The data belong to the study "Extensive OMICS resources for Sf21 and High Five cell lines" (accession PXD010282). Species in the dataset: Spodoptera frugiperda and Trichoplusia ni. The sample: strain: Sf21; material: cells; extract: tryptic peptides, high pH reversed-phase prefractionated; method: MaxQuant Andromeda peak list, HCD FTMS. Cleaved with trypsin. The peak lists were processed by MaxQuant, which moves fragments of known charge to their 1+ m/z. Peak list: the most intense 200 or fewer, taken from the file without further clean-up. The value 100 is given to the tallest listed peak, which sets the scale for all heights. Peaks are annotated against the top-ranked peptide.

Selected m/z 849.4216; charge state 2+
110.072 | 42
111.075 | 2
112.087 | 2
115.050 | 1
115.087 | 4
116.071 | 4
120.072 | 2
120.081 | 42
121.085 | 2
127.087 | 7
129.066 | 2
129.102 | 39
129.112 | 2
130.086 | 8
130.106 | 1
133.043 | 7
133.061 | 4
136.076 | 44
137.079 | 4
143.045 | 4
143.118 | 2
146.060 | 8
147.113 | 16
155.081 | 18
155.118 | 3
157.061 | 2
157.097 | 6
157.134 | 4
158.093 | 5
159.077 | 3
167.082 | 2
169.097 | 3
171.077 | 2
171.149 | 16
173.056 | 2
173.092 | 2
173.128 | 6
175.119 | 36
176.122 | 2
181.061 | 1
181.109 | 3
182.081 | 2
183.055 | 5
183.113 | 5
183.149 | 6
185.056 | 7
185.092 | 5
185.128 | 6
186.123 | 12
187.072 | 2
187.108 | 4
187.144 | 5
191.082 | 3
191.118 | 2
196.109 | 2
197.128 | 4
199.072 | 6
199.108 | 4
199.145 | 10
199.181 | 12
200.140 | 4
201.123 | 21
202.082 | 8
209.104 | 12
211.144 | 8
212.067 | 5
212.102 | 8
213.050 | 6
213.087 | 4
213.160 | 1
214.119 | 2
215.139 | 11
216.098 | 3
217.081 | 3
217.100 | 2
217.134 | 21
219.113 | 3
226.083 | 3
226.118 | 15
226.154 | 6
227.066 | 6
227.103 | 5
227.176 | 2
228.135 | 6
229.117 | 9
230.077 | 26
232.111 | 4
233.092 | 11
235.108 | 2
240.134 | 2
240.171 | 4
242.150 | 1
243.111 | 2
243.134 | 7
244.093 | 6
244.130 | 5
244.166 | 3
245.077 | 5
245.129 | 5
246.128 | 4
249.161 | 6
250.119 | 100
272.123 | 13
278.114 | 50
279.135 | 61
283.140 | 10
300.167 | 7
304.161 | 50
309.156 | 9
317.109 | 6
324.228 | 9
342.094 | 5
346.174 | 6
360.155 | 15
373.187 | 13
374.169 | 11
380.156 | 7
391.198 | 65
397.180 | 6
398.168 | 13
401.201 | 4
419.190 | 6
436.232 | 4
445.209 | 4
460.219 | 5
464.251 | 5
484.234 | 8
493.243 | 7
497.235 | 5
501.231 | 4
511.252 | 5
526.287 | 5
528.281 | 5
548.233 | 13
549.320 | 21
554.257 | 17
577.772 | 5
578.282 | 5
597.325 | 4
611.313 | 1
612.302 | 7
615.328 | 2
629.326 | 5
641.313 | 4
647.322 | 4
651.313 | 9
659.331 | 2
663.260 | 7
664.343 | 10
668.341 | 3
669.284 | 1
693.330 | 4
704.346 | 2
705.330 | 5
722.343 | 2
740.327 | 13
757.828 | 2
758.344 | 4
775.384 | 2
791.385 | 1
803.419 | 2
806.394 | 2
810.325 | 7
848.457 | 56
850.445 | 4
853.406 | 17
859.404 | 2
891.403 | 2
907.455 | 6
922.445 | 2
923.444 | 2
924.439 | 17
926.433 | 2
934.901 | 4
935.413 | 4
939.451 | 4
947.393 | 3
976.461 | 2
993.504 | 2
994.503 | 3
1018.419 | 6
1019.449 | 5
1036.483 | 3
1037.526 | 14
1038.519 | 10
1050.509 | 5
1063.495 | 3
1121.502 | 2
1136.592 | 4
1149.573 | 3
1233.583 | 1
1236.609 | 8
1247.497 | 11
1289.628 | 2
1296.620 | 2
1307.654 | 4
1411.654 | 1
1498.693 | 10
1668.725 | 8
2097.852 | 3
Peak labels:
112.09,imm. R-NH3
129.11,imm. R
133.04,imm. C(cam)
136.08,imm. Y
137.08,imm. Y isotope
158.09,y1-NH3
171.15,a2
175.12,y1
176.12,y1 isotope
199.15,b2
373.19,y3-H2O
374.17,y3-NH3
391.20,y3
401.20,b4
554.26,y4
669.28,y5
740.33,y6
853.41,y7
924.44,y8
1037.53,y9
1136.59,y10
1296.62,y11
1411.65,y12
1498.69,y13
Top hit: VVSDC(+57.02)VLALADYTDR isolated at M+1 - 0.80; alternatively something unlisted - 0.20